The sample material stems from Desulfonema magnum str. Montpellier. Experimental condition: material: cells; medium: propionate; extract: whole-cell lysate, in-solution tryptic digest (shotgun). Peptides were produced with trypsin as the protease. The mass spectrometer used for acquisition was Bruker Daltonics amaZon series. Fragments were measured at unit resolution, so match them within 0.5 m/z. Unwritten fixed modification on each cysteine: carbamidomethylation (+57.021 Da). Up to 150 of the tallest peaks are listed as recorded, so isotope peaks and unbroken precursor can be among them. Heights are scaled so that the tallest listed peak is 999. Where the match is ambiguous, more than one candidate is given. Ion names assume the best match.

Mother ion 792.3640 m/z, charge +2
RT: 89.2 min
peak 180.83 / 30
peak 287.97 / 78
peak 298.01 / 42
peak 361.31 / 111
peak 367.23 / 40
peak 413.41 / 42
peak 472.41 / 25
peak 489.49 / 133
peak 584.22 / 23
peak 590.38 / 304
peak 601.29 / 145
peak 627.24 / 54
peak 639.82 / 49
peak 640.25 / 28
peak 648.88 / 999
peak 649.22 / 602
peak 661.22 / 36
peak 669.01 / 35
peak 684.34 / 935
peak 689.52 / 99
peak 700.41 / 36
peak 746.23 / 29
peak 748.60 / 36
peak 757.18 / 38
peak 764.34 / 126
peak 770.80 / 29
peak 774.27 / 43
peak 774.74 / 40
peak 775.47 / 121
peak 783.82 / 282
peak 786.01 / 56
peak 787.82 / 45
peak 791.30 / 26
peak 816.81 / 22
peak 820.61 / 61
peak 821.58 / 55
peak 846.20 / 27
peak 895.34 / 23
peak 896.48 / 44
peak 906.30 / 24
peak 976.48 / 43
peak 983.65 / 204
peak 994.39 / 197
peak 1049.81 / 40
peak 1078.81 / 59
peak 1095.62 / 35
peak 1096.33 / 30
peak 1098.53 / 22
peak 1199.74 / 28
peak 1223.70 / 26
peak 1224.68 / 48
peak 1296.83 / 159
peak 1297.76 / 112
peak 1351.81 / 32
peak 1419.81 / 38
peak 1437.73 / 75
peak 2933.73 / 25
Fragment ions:
361.31: y3
367.23: b4-H2O
472.41: y4-NH3
489.49: y4
584.22: b6-NH3
590.38: y5
601.29: b6
639.82: y11-H2O++
648.88: y11++
684.34: y12++
689.52: y6
746.23: b7-H2O
764.34: b7
820.61: y7
895.34: b8
976.48: b9-H2O
983.65: y8
994.39: b9
1095.62: b10
1098.53: y9
1199.74: y10
1223.70: b11
1296.83: y11
1297.76: y11 isotope
1419.81: b13-H2O
1437.73: b13
First choice: SEAPTDYMVTQTIK (confidence 99%)
PTMs: none
Formula: C68H110N16O25S
Calculated monoisotopic mass: 1582.7549 Da
Precursor mass error: -26.1 ppm
Bond coverage: 11 of 13
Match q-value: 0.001
Precursor neutral mass: 1582.713 Da